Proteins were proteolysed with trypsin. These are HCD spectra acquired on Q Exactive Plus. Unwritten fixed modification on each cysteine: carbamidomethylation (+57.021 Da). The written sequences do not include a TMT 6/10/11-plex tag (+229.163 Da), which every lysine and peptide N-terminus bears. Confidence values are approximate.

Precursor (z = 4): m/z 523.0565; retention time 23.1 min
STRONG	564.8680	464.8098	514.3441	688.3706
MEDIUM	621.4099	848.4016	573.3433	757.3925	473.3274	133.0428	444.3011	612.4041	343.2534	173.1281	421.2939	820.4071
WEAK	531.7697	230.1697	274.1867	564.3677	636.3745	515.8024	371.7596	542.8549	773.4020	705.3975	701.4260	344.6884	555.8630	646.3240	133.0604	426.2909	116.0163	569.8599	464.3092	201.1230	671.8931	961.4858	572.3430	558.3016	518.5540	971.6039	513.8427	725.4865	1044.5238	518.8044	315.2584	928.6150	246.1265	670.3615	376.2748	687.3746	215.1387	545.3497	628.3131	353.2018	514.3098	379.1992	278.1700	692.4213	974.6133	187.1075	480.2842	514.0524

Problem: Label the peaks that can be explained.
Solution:
| m/z | ion |
|---|---|
| 376.27 | y1 |
| 473.33 | y2 |
| 371.76 | y4²⁺ |
| 421.29 | y5²⁺ |
| 928.62 | y6 |
| 464.81 | y6²⁺ |
| 514.34 | y7²⁺ |
| 564.87 | y8²⁺ |
| 621.41 | y9²⁺ |
| 701.43 | y10²⁺ |
| 343.25 | b1 |
| 444.30 | b2 |
| 573.34 | b3 |
| 688.37 | b4 |
| 848.40 | b5 |
| 961.49 | b6 |
| 612.40 | y3-NH3 |
| 725.49 | y4-NH3 |
| 555.86 | y8-H2O²⁺ |
| 692.42 | y10-H2O²⁺ |
| 426.29 | b2-H2O |
| 670.36 | b4-H2O |
| 1044.52 | b7-H2O |
| 315.26 | a1 |
| 545.35 | a3 |
| 820.41 | a5 |
| 518.55 | prec-H2O⁴⁺ |
| 518.80 | prec-NH3⁴⁺ |
| 173.13 | internal TV-CO |
| 187.11 | internal VS |
| 201.12 | internal TV |
| 215.14 | internal LT |
| 133.04 | imm C(cam) |
| 230.17 | intact tag |

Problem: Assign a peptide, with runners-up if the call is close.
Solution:
#1 ITEDCLTVSVIRPK [99%]

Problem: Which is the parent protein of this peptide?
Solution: Carboxylic ester hydrolase (CTHT_0020750, G0S3E7, Chaetomium thermophilum), residues 123 to 136.